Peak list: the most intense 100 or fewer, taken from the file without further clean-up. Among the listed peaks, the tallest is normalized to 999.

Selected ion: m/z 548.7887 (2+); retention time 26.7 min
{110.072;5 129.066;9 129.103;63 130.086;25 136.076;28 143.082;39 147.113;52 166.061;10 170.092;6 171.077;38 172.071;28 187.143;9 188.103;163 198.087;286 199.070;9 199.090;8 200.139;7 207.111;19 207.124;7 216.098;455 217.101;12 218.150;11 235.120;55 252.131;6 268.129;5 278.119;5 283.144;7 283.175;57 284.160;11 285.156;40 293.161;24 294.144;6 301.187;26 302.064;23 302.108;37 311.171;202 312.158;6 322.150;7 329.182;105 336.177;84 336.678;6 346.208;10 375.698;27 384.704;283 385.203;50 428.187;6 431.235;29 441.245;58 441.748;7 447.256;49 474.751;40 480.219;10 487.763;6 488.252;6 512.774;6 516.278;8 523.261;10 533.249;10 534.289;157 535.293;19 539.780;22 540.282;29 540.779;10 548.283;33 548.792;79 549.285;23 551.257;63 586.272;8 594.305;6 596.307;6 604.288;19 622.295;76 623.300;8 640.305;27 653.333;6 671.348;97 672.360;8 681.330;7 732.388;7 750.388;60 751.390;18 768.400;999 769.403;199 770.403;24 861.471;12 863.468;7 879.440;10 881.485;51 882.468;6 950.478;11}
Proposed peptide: NTIPHSTGAAK
Confidence in the match: firm
Mods: none
Molecular formula: C46H77N15O16
Calculated monoisotopic mass: 1095.5673 Da
Error: -4.0 ppm
Precursor neutral mass: 1095.563 Da
Termini: one end was not made by the enzyme
Order not fixed by the main ion series: N1-T2, G8-A9
Annotated peaks:
768.400 → y8
216.098 → b2
198.087 → b2-H2O
384.704 → y8++
311.171 → b3-H2O
769.403 → y8 13C
188.103 → a2
534.289 → y6
329.182 → b3
671.348 → y7
336.177 → y7++
548.792 → prec++
551.257 → internal-PHSTGA
129.103 → y1-H2O
750.388 → y8-H2O
441.245 → y9++
235.120 → internal-PH
147.113 → y1
881.485 → y9
385.203 → y8++ 13C
447.256 → y5
143.082 → internal-AA
540.282 → prec-NH3++
375.698 → y8-H2O++
301.187 → a3
130.086 → y1-NH3
770.403 → y8 13C2
539.780 → prec-H2O++
535.293 → y6 13C
751.390 → y8-H2O 13C
217.101 → b2 13C
218.150 → y2
879.440 → b9
346.208 → y4
480.219 → internal-PHSTG
540.779 → prec-NH3++ 13C
129.066 → internal-GA
199.070 → b2-NH3
516.278 → y6-H2O
199.090 → b2-H2O 13C
322.150 → internal-PHS
441.748 → y9++ 13C
200.139 → y2-H2O
207.124 → internal-PH-CO
863.468 → y9-H2O
312.158 → b3-NH3
653.333 → y7-H2O
336.678 → y7++ 13C
110.072 → imm H

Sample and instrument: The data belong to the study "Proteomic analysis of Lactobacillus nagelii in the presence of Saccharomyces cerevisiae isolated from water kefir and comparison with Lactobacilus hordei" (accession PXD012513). Recorded for this sample: organism: Liquorilactobacillus hordei; strain: TMW 1.1822; material: whole culture cells; treatment: none (single culture); time: 10 hour; medium: water kefir medium. Protease for the digest: trypsin. Recorded with HCD fragmentation (instrument: Q Exactive HF).